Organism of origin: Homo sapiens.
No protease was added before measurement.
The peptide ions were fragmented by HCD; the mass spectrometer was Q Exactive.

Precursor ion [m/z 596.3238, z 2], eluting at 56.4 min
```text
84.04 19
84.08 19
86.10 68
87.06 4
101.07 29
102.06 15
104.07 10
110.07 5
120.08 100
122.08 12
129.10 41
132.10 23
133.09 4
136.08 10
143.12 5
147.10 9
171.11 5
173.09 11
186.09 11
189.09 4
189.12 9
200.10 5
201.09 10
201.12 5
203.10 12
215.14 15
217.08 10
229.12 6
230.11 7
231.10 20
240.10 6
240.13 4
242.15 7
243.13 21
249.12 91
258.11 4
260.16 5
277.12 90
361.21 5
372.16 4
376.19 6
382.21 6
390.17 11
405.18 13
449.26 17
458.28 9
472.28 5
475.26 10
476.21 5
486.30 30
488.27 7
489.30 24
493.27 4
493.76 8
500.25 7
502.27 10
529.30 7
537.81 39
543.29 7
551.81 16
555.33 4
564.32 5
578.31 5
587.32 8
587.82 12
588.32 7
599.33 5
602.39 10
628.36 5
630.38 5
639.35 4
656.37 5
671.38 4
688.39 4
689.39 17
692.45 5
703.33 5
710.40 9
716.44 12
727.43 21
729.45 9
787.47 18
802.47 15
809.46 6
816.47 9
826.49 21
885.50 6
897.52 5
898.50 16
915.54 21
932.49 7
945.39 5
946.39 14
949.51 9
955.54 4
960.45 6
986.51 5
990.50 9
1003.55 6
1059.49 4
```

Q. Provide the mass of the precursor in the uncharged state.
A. 1190.633 Da [(m/z − 1.00728) × 2].

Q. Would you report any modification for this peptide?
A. None to report.

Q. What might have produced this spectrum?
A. FEQANIKTQL - confident, 99%

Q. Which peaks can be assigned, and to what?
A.
120.08,F immonium
249.12,a2
277.12,b2
86.10,L/I immonium
101.07,Q immonium
489.30,y4
132.10,y1
915.54,y8
243.13,y2-NH3
84.08,K-NH3 immonium
84.04,E-H2O immonium
787.47,y7
449.26,y8-H2O++
898.50,y8-NH3
102.06,E immonium
405.18,b3
716.44,y6
186.09,int(AN)
602.39,y5
587.32,prec-H2O++
932.49,b8
230.11,int(TQ)
242.15,y2-H2O
240.10,int(EQ-H2O)
472.28,y4-NH3
703.33,b6
260.16,y2
200.10,int(QA)
476.21,b4
361.21,y3
897.52,y8-H2O
258.11,int(EQ)
87.06,N immonium

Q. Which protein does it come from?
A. Nucleoporin p54 (NUP54, Q7Z3B4), residues 265 to 274.

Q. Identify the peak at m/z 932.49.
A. Peak at m/z 932.49, assigned b8: the first 8 residues (FEQANIKT), charge 1+.

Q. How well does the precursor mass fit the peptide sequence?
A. Calculated m/z: 596.3220; error: +2.9 ppm.